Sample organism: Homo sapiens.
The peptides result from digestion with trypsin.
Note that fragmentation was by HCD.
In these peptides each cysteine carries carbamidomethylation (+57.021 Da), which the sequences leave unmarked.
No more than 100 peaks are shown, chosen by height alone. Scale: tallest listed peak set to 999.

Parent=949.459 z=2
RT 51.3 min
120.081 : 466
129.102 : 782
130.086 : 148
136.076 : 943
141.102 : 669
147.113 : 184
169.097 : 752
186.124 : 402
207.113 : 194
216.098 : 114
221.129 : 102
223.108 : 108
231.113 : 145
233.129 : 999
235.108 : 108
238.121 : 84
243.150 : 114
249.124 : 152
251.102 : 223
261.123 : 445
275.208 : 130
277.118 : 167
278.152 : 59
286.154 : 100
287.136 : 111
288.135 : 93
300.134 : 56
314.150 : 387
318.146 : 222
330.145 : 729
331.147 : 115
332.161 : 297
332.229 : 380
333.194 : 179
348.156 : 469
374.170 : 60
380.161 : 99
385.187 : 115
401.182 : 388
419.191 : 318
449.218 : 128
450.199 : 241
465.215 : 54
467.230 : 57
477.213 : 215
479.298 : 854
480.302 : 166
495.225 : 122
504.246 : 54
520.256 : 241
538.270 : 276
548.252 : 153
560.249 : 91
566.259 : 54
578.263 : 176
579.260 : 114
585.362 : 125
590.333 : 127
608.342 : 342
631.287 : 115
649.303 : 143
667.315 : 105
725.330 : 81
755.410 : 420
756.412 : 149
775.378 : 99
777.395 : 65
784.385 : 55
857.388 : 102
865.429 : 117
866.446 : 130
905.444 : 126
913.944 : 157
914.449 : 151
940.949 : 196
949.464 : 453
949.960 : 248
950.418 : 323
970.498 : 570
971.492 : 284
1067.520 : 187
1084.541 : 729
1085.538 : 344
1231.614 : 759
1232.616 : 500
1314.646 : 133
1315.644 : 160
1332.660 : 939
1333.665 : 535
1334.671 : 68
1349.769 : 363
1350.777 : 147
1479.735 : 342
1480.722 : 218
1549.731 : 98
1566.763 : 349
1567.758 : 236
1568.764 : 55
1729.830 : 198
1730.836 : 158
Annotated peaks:
- immonium F, 120.081
- y1-H2O, 129.102
- y1-NH3, 130.086
- immonium Y, 136.076
- a2, 141.102
- y1, 147.113
- b2, 169.097
- internal GK, 186.124
- internal SF-CO, 207.113
- internal SQ, 216.098
- internal FT-CO, 221.129
- internal YS-CO, 223.108
- internal FT-H2O, 231.113
- internal PY-CO, 233.129
- internal SF, 235.108
- internal FT, 249.124
- internal YS, 251.102
- internal PY, 261.123
- y2, 275.208
- internal FE, 277.118
- b3-H2O, 314.150
- internal PYS-H2O, 330.145
- internal PYS-H2O isotope, 331.147
- b3, 332.161
- y3, 332.229
- internal FGK, 333.194
- internal PYS, 348.156
- b4-H2O, 401.182
- b4, 419.191
- internal TFNS, 450.199
- internal FNSQ, 477.213
- y4, 479.298
- y4 isotope, 480.302
- internal PYSF, 495.225
- a5, 538.270
- b5-H2O, 548.252
- b5, 566.259
- y5-H2O, 590.333
- y5, 608.342
- b6-H2O, 649.303
- b6, 667.315
- y6, 755.410
- y6 isotope, 756.412
- y13-NH3++, 775.378
- y7-NH3, 866.446
- y15++, 913.944
- y15++ isotope, 914.449
- parent-NH3++, 940.949
- parent++, 949.464
- parent++ isotope, 949.960
- y8, 970.498
- y9-NH3, 1067.520
- y9, 1084.541
- y9 isotope, 1085.538
- y10, 1231.614
- y10 isotope, 1232.616
- y11-H2O, 1314.646
- y11-NH3, 1315.644
- y11, 1332.660
- y11 isotope, 1333.665
- y11 2nd isotope, 1334.671
- y12, 1479.735
- y13-NH3, 1549.731
- y13, 1566.763
- y13 isotope, 1567.758
- y13 2nd isotope, 1568.764
- y14, 1729.830
- y14 isotope, 1730.836
Top candidate: APYSFTFNSQFEFGKK (0.99)
Formula: C91H124N20O25 | Explained intensity: 84% | Bonds covered: 14 of 15 | Protein: Growth/differentiation factor 9 (GDF9, O60383) | Residues: 193-208 | Order not fixed by the main ion series: S9-Q10